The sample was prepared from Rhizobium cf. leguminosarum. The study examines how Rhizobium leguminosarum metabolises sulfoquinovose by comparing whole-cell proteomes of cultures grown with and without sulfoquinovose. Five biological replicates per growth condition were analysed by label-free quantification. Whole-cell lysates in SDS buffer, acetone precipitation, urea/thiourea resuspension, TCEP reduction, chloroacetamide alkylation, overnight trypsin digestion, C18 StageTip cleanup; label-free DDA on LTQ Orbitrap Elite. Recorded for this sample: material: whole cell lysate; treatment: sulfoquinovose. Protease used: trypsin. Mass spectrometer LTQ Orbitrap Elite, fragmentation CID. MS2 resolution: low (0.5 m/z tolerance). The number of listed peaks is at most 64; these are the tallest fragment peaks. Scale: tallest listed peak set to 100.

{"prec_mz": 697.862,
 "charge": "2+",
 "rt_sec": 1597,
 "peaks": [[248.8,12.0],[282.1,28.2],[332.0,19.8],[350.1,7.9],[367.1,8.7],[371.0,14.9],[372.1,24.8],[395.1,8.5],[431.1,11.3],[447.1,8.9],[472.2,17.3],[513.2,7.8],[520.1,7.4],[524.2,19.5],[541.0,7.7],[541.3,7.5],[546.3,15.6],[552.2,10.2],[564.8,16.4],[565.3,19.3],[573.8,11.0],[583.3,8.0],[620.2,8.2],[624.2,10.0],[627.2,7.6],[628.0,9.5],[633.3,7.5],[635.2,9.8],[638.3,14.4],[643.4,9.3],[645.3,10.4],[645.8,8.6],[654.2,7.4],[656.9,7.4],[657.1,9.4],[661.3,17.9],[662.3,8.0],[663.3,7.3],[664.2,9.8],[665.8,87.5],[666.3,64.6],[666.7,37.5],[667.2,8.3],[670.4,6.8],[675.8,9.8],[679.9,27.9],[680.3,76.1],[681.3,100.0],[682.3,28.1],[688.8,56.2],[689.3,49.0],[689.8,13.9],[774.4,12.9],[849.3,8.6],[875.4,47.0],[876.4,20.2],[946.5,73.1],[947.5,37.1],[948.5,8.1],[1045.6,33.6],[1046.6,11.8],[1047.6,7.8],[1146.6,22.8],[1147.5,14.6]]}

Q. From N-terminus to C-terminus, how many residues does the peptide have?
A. A total of 13 residues.

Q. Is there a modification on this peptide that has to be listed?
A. Yes, record oxidation on M1.

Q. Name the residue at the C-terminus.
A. It is lysine (K).

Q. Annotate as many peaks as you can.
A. {"b3": 350.1, "b4-18": 431.1, "y4": 447.1, "b5": 520.1, "y5": 546.3, "y11(2+)": 573.8, "y6": 661.3, "y6 iso1": 662.3, "precursor-18(2+)": 688.8, "y7": 774.4, "b8": 849.3, "y8": 875.4, "y8 iso1": 876.4, "y9": 946.5, "y9 iso1": 947.5, "y10": 1045.6, "y10 iso1": 1046.6, "y11": 1146.6, "y11 iso1": 1147.5}

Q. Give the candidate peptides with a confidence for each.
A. M(ox)TTVATIDVDGKK
Match probability: 0.99
Other contenders: none found

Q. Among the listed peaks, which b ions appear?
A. b3, b5 and b8.

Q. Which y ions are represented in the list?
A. y4, y5, y6, y7, y8, y9, y10 and y11.

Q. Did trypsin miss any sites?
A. Yes, 1; the enzyme did not cut after K12.

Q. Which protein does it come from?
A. Large ribosomal subunit protein bL25 (rplY, A0A4Q1TXE6, Rhizobium leguminosarum), residues 61 to 73 (not unique: other genes encoding it, 2).